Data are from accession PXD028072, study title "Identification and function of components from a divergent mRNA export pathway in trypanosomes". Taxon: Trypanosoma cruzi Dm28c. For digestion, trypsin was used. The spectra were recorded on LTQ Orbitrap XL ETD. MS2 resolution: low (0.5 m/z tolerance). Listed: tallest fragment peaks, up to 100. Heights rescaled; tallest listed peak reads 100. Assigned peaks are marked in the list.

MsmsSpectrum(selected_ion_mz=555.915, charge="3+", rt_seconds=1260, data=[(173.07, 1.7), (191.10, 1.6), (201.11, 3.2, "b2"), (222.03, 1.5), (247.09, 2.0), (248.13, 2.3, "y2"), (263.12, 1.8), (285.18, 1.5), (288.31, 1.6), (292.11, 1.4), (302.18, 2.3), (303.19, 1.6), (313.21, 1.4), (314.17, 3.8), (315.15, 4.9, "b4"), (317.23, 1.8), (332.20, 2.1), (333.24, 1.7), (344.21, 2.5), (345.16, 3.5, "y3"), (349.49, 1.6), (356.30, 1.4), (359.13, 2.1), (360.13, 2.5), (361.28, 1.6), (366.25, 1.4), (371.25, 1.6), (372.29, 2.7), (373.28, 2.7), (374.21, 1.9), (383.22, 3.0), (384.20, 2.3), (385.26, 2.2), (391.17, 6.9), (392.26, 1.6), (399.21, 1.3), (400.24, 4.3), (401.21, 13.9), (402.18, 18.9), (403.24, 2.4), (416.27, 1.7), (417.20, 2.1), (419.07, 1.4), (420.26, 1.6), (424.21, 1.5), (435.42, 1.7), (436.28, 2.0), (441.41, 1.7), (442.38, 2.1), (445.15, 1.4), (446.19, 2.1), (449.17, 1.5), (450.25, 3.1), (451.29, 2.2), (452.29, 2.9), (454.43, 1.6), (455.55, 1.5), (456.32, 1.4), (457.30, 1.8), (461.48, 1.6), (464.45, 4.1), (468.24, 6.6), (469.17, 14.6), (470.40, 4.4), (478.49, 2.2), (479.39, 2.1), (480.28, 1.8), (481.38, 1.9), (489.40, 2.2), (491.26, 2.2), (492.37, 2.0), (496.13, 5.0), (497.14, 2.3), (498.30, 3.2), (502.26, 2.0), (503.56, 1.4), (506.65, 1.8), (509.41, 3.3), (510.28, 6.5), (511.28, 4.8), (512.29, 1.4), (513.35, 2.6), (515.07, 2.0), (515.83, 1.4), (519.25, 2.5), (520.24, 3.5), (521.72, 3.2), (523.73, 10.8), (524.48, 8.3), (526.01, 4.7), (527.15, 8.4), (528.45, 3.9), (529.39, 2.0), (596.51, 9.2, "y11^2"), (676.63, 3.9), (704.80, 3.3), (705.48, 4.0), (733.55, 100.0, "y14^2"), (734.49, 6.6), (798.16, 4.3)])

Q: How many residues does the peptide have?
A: Residue count: 16.

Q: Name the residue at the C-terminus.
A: It is lysine (K).

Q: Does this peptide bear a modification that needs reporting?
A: Yes, it carries carbamidomethylation on C5 and carbamidomethylation on C8.

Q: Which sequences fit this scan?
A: {"AEGGC(+57.02)SLC(+57.02)DASGRPTK": "very strong, 99%"}

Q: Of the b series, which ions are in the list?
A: b2 and b4.

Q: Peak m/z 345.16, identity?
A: Peak at m/z 345.16, assigned y3: the last 3 residues (PTK), charge 1+.